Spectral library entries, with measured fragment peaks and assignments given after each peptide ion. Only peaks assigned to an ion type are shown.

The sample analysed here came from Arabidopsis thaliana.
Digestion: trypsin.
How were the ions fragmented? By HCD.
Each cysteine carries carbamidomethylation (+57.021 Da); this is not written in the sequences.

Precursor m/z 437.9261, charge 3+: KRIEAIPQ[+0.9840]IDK
129.102 36 y(1)-H2O
130.086 25 y(1)-NH3
147.112 38 y(1)
199.108 43 internal PQ[+0.9840]-CO
215.139 13 internal IE-CO
225.122 6 internal IE-H2O
227.102 99 internal PQ[+0.9840]
243.133 6 internal IE
244.128 9 y(2)-H2O
255.656 11 b(4)-NH3++
262.139 56 y(2)
268.176 17 b(2)-NH3
285.203 7 b(2)
291.175 9 b(5)-NH3++
299.688 10 b(5)++
301.163 26 y(5)++
340.188 13 internal IPQ[+0.9840]
375.224 45 y(3)
455.214 24 internal PQ[+0.9840]ID
486.256 15 y(4)-H2O
499.332 13 a(4)
504.266 26 y(4)
510.304 30 b(4)-NH3
527.330 55 b(4)
570.372 69 a(5)
581.340 32 b(5)-NH3
598.368 100 b(5)
601.320 69 y(5)
683.456 41 a(6)
711.447 11 b(6)
Estimated confidence: firm

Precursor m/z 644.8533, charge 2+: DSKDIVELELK
129.102 100 y(1)-H2O
130.086 15 y(1)-NH3
147.113 26 y(1)
175.072 7 a(2)
242.185 4 y(2)-H2O
260.197 26 y(2)
313.151 6 b(3)-H2O
328.187 4 internal DIV
331.161 9 b(3)
342.204 9 internal IVE
357.213 6 internal KDI
371.231 14 y(3)-H2O
372.176 8 internal ELE
389.240 12 y(3)
428.180 11 b(4)-H2O
444.246 4 internal SKDI
446.189 27 b(4)
457.228 14 internal DIVE
502.325 15 y(4)
559.271 10 b(5)
631.368 14 y(5)
712.418 4 y(6)-H2O
730.434 30 y(6)
787.385 7 b(7)
843.518 21 y(7)
900.475 6 b(8)
958.544 43 y(8)
Estimated confidence: firm